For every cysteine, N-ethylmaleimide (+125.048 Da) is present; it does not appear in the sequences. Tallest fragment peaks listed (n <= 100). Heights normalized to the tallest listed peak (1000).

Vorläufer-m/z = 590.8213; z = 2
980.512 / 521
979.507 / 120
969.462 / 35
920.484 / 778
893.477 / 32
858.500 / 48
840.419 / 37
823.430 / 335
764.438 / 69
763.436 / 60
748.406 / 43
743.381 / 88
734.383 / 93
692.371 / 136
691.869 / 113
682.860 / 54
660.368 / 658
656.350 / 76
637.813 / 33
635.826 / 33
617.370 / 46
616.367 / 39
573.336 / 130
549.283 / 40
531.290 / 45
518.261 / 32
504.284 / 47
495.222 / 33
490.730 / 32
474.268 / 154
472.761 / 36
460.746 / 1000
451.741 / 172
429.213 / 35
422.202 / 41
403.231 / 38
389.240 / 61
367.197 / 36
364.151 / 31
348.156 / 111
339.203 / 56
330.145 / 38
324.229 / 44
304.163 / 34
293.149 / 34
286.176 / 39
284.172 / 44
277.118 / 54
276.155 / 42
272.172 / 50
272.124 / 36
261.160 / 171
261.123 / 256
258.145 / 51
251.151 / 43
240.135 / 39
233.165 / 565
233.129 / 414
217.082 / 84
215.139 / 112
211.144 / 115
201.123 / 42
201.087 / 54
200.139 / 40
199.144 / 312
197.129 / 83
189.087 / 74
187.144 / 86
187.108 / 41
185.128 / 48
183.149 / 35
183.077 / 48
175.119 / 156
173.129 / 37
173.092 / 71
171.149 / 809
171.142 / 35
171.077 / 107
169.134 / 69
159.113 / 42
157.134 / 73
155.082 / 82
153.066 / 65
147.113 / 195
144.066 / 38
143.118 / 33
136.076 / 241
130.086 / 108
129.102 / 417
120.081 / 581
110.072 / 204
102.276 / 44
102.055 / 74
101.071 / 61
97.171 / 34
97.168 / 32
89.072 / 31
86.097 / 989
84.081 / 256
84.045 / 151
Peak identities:
- y1+ +R, 175.119
- y2+ +E, 304.163
- y3+ +V, 403.231
- y4+ +A, 474.268
- y5+ +V, 573.336
- y6+ +S, 660.368
- y7+ +Y, 823.430
- y8+ +P, 920.484
- y8++, 460.746
- b2+ +FL, 261.160
- y8-H2O++, 451.741
- a2+, 233.165
- internal-SV-CO, 159.113
- internal-LP-CO, 183.149
- internal-SV, 187.108
- internal-LP, 211.144
- internal-PY-CO, 233.129
- internal-SVA-H2O, 240.135
- internal-SVA, 258.145
- internal-PY, 261.123
- internal-PYS-H2O, 330.145
- internal-PYS, 348.156
- internal-PYSVA, 518.261
- immonium E-H2O, 84.045
- immonium L/I, 86.097
- immonium E, 102.055
- immonium F, 120.081
- immonium Y, 136.076
Assignment: FLPYSVAVER
Match confidence: 99%
Share of listed intensity explained: 54%
Bond coverage: 8 of 9
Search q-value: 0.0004
Protein: Short stop, isoform H (shot, A1Z9J3)
Protein's organism: Drosophila melanogaster
Observed mass: 1179.628 Da
Order not fixed by the main ion series: F1-L2
Probable second peptide in the scan: VVSEFINLEK (2+), giving y1+ 147.113, b2+ 199.144, y2+ 276.155, b3+ 286.176, y3+ 389.240, y5+ 616.367, y6+ 763.436, y8+ 979.507

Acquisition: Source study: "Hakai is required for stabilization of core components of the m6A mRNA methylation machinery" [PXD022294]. Origin (species): Drosophila melanogaster. The sample: strain: S2R+; material: cells; genotype: control knockdown (lacZ dsRNA). For digestion, trypsin was used. Instrument = Q Exactive Plus; fragmentation = HCD.